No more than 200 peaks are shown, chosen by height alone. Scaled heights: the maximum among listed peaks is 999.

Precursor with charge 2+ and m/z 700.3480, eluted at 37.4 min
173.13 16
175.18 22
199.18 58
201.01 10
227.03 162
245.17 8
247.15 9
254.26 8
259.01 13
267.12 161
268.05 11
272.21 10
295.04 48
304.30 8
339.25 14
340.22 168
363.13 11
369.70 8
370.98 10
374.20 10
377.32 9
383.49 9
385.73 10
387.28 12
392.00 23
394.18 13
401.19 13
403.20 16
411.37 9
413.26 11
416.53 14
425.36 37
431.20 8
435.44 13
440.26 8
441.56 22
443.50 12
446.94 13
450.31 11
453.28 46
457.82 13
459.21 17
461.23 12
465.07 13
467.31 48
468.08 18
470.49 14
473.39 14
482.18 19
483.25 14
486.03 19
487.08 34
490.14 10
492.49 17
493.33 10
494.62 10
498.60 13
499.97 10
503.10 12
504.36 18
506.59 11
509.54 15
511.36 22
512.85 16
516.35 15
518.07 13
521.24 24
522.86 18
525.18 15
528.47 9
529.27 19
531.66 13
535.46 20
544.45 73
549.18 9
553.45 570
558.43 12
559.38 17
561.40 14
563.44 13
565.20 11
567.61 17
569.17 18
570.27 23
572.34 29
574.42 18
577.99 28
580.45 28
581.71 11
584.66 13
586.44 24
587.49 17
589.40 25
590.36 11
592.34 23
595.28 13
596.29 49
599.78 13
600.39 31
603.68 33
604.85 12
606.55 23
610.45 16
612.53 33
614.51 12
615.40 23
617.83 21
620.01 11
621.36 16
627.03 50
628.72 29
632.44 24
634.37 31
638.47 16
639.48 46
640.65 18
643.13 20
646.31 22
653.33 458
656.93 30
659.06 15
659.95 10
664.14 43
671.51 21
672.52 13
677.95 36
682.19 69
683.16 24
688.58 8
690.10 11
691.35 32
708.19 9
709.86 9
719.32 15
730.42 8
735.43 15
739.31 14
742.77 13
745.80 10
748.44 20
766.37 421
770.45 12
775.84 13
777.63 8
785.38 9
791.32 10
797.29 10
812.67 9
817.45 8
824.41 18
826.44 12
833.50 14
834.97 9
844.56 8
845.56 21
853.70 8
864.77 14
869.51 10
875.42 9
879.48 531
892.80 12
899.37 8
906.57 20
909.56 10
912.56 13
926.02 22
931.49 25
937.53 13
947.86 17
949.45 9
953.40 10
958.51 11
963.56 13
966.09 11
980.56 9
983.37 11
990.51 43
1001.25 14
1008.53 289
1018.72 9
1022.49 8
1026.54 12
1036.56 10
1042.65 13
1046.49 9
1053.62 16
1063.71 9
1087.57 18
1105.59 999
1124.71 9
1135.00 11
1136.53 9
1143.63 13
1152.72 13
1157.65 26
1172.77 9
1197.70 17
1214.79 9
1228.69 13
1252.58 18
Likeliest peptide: FFPELIGEYER (99%)
PTMs: none
Calculated mass: 1398.6820 Da
Matched intensity: 54%
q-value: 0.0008
Residues the ladder does not order: Y9-E10
Ions assigned: 175.18 is y1 | 267.12 is a2 | 295.04 is b2 | 467.31 is y3 | 521.24 is b4 | 553.45 is y9++ | 596.29 is y4 | 627.03 is y10++ | 634.37 is b5 | 653.33 is y5 | 691.35 is parent-H2O++ | 766.37 is y6 | 879.48 is y7 | 990.51 is y8-H2O | 1008.53 is y8 | 1105.59 is y9

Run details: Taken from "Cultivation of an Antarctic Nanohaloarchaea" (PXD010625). The study cultivates the Antarctic nanohaloarchaeon Candidatus Nanohaloarchaeum antarcticus and shows it depends on the haloarchaeal host Halorubrum lacusprofundi. Proteomics of an enrichment co-culture rich in the nanohaloarchaeon assessed its metabolic pathways and the very large SPEARE protein. Protein from one culture was separated by gel electrophoresis into molecular-weight slices, and each slice was analysed. The proteins had been digested by trypsin. Data acquired on Orbitrap Fusion Lumos. Fragments were measured at unit resolution, so match them within 0.5 m/z.